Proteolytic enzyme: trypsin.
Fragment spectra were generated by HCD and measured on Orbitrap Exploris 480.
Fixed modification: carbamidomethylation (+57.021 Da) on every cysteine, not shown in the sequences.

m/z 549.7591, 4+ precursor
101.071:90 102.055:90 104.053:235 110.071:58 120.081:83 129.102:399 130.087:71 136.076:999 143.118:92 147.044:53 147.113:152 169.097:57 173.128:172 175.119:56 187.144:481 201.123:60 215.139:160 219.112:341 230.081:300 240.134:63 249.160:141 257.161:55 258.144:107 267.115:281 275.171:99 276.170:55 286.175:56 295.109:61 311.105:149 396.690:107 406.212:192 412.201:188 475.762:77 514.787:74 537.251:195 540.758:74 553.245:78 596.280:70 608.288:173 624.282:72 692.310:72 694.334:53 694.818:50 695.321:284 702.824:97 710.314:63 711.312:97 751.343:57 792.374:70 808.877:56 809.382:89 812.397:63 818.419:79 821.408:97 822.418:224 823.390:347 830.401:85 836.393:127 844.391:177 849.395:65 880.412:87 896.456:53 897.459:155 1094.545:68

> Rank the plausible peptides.
- YM(ox)TIAVEKHEEGPSAMMQK, 99%

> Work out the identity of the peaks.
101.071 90 Imm-Q
102.055 90 Imm-E
104.053 235 Imm-M
110.071 58 Imm-H
120.081 83 unknown
129.102 399 y1-18
130.087 71 y1-17
136.076 999 Imm-Y
143.118 92 unknown
147.044 53 unknown
147.113 152 y1
169.097 57 unknown
173.128 172 unknown
175.119 56 unknown
187.144 481 unknown
201.123 60 unknown
215.139 160 unknown
219.112 341 unknown
230.081 300 unknown
240.134 63 unknown
249.160 141 unknown
257.161 55 y2-18
258.144 107 y2-17
267.115 281 unknown
275.171 99 y2
276.170 55 unknown
286.175 56 int. TIA
295.109 61 unknown
311.105 149 b2
396.690 107 y7(2+)
406.212 192 y3
412.201 188 unknown
475.762 77 unknown
514.787 74 unknown
537.251 195 y4
540.758 74 unknown
553.245 78 unknown
596.280 70 unknown
608.288 173 y5
624.282 72 unknown
692.310 72 unknown
694.334 53 unknown
694.818 50 unknown
695.321 284 y6
702.824 97 b12(2+)
710.314 63 unknown
711.312 97 unknown
751.343 57 unknown
792.374 70 y7
808.877 56 unknown
809.382 89 unknown
812.397 63 unknown
818.419 79 unknown
821.408 97 unknown
822.418 224 unknown
823.390 347 unknown
830.401 85 unknown
836.393 127 y15(2+)
844.391 177 unknown
849.395 65 y8
880.412 87 unknown
896.456 53 unknown
897.459 155 unknown
1094.545 68 unknown

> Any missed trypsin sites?
1, C-terminal to K8.

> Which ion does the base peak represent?
The peak at m/z 136.076 comes from Imm-Y, that is, the immonium ion of tyrosine.